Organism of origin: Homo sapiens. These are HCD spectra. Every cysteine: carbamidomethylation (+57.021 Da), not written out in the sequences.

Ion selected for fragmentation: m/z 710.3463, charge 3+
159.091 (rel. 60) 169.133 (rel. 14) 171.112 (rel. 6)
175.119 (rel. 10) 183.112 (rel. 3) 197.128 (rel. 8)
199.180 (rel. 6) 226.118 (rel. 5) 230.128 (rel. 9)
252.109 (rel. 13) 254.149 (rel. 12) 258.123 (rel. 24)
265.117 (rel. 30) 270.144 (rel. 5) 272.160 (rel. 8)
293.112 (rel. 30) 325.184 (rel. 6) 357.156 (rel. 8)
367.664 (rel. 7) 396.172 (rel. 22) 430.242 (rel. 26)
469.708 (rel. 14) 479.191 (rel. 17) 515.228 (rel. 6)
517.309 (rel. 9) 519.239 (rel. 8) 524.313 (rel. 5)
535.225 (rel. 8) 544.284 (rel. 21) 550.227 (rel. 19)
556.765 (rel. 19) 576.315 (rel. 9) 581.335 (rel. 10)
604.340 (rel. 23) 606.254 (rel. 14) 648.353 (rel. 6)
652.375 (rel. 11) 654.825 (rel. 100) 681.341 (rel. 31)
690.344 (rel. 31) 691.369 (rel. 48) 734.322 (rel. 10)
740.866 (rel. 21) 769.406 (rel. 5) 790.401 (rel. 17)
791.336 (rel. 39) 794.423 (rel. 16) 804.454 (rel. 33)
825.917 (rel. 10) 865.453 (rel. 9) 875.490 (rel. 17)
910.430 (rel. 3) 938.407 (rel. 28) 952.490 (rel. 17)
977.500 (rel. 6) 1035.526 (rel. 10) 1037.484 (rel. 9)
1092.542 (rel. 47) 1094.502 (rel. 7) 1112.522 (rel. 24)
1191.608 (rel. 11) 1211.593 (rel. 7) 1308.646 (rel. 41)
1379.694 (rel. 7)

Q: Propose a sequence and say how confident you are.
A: YEWAVTAPVCSAIHNPTGR (confident, 99%)

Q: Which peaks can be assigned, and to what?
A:
- y1, 175.119
- y4, 430.242
- y5, 544.284
- y6, 681.341
- y7, 794.423
- y8, 865.453
- y9, 952.490
- y10, 1112.522
- y10²⁺, 556.765
- y11, 1211.593
- y12, 1308.646
- y12²⁺, 654.825
- y13, 1379.694
- y13²⁺, 690.344
- y14²⁺, 740.866
- y15²⁺, 790.401
- y16²⁺, 825.917
- b2, 293.112
- b3, 479.191
- b4, 550.227
- y10-H2O, 1094.502
- a2, 265.117
- internal-PV-CO, 169.133
- internal-AV, 171.112
- internal-PV, 197.128
- internal-WA-CO, 230.128
- internal-HN, 252.109
- internal-AVT-H2O, 254.149
- internal-WA, 258.123
- internal-TAP, 270.144
- internal-AVT, 272.160
- internal-PVC, 357.156
- internal-PVCSA, 515.228
- W immonium, 159.091